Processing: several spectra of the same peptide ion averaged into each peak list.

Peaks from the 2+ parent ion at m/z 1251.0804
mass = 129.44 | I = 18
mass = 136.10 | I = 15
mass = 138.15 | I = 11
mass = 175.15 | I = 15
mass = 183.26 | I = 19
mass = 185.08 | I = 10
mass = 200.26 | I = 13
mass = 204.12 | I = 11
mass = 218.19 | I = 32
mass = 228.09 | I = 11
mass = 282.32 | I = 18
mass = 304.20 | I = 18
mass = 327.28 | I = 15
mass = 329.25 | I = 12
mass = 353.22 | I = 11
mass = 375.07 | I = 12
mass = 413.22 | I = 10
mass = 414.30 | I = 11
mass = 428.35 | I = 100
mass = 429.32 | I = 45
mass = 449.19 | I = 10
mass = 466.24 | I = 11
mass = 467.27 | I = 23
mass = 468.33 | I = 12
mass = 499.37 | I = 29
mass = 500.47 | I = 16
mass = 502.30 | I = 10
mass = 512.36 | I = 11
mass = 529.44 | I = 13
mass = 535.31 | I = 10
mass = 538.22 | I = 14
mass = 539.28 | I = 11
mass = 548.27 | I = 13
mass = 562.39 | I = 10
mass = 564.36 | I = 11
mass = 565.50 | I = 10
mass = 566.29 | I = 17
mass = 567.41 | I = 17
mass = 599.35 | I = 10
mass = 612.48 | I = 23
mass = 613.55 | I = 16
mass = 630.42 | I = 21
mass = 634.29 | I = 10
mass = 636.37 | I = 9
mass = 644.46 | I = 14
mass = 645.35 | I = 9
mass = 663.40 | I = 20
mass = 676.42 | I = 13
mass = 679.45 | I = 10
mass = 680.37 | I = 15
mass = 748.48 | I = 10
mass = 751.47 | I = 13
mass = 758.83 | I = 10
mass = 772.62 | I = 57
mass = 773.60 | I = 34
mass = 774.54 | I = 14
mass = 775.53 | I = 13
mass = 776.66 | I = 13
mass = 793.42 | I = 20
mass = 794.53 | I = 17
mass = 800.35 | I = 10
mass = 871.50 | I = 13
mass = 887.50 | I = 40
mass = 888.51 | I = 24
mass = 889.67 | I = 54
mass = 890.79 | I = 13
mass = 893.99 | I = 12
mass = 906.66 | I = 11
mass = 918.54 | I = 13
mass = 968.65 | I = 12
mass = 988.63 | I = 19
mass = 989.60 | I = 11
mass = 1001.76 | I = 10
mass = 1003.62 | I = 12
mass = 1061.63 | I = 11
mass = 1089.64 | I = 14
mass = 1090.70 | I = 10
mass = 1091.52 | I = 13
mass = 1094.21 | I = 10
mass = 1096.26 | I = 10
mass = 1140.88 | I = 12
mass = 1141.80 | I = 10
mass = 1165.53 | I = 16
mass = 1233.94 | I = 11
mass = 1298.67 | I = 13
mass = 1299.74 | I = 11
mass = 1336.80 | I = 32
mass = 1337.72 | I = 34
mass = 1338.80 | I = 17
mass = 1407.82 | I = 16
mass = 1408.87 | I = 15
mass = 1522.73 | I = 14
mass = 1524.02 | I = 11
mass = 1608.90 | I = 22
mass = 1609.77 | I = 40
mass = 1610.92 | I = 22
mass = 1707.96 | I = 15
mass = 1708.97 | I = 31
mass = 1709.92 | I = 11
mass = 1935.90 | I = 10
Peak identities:
- 218.19: y2
- 428.35: y4
- 499.37: y5
- 612.48: y6
- 772.62: y7
- 887.50: y8
- 988.63: y9
- 1089.64: y10
- 1336.80: y12
- 1407.82: y13
- 1522.73: y14
- 1609.77: y15
- 1708.97: y16
- 1935.90: y18
- 968.65: y18^2
- 467.27: b4
- 566.29: b5
- 680.37: b6
- 793.42: b7
- 1165.53: b11
- 200.26: y2-H2O
- 449.19: b4-H2O
- 548.27: b5-H2O
- 663.40: b6-NH3
- 538.22: a5
- 773.60: y7 13C
- 888.51: y8 13C
- 989.60: y9 13C
- 1090.70: y10 13C
- 1337.72: y12 13C
- 1408.87: y13 13C
- 1610.92: y15 13C
- 1709.92: y16 13C
Interpretation: YTSDVNIVSN[Deamidated]ASC[Carbamidomethyl]TTN[Deamidated]C[Carbamidomethyl]LAPLAK [almost certain]
Modifications: deamidation on N10, carbamidomethylation on C13, deamidation on N16 and carbamidomethylation on C17 | Chemical formula: C104H169N27O40S2 | Explained intensity: 46%

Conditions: The biological source of the sample is Zea mays. Fragmentation | HCD. MS2 resolution: low (0.5 m/z tolerance).